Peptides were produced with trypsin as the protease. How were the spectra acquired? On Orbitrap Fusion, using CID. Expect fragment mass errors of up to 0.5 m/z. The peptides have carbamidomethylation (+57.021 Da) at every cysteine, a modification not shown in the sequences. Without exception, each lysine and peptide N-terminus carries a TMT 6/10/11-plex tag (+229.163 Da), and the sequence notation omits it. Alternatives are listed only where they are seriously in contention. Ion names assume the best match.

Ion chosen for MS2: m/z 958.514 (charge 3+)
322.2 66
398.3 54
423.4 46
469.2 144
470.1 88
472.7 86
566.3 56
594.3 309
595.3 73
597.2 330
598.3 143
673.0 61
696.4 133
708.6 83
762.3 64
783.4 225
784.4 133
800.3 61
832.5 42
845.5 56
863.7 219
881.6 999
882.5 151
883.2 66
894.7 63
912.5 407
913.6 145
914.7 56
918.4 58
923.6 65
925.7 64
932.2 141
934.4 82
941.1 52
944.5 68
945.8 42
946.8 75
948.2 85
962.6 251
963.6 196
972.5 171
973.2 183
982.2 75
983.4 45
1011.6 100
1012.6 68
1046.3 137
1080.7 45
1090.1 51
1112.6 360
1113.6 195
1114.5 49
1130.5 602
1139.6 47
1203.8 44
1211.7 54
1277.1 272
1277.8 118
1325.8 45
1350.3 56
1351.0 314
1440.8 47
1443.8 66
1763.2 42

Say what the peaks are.
322.2 -> y2 +FR, 469.2 -> y3 +F, 597.2 -> y4 +Q, 696.4 -> y5 +V, 783.4 -> y6 +S, 912.5 -> y7 +E, 1011.6 -> y8 +V, 1112.6 -> y9 +T, 1211.7 -> y10 +V, 1325.8 -> y11 +N, 1440.8 -> y12 +D, 398.3 -> b2 +PA, 594.3 -> b4 +PV, 863.7 -> b7 +PAT, 962.6 -> b8 +V, 881.6 -> b16(2+), 932.2 -> b17(2+) +T, 1046.3 -> b19(2+) +VE, 1277.1 -> b23(2+), 1350.3 -> b24(2+) +F, 845.5 -> b7-H2O, 944.5 -> b8-H2O, 673.0 -> b12-H2O(2+), 708.6 -> b13-H2O(2+), 972.5 -> b18-H2O(2+), 1080.7 -> b20-H2O(2+), 1130.5 -> b21-H2O(2+), 595.3 -> b4 iso1, 598.3 -> y4 iso1, 784.4 -> y6 iso1, 913.6 -> y7 iso1, 963.6 -> b8 iso1, 1012.6 -> y8 iso1, 1113.6 -> y9 iso1

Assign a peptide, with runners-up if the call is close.
PAPVPATVPTTTADNVTVESVQFFR
Certainty: 98%
Alternatives: -

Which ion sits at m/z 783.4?
m/z 783.4, ion y6, the last 6 residues (SVQFFR), charge 1+.